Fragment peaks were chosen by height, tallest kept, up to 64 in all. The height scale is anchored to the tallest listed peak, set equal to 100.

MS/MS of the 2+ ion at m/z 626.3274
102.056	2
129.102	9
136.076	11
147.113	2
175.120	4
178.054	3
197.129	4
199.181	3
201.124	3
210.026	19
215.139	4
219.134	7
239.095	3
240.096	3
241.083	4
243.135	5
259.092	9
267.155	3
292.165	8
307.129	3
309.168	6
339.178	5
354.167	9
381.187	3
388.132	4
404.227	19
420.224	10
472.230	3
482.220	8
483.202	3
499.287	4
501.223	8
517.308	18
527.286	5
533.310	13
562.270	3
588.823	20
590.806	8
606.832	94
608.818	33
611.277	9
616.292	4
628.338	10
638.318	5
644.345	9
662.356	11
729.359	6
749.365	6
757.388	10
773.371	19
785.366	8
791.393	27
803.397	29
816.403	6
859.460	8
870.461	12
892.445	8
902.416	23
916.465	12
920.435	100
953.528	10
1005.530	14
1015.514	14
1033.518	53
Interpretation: YKQLEEELLS (prob. 99%)
Formula: C56H90N12O20
Share of listed intensity explained: 41%
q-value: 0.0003
From protein: Uncharacterized protein (CHLRE_03g157700v5, A8J7H8)
Observed mass: 1250.640 Da
Residues whose order the peaks leave open: Y1-K2, L9-S10
Assigned peaks: 102.056 imm(E), 136.076 imm(Y), 201.124 y2-H2O, 219.134 y2, 292.165 b2, 388.132 internal-EEE, 420.224 b3, 499.287 internal-KQLE, 501.223 internal-LEEE, 533.310 b4, 644.345 b5-H2O, 662.356 b5, 791.393 b6, 892.445 a7, 902.416 b7-H2O, 920.435 b7, 1005.530 a8, 1015.514 b8-H2O, 1033.518 b8

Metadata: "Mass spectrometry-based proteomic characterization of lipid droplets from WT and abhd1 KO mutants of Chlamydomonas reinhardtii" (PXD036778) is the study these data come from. The sample analysed here came from Chlamydomonas reinhardtii. Cleaved with trypsin. The peptides were measured on Q Exactive HF.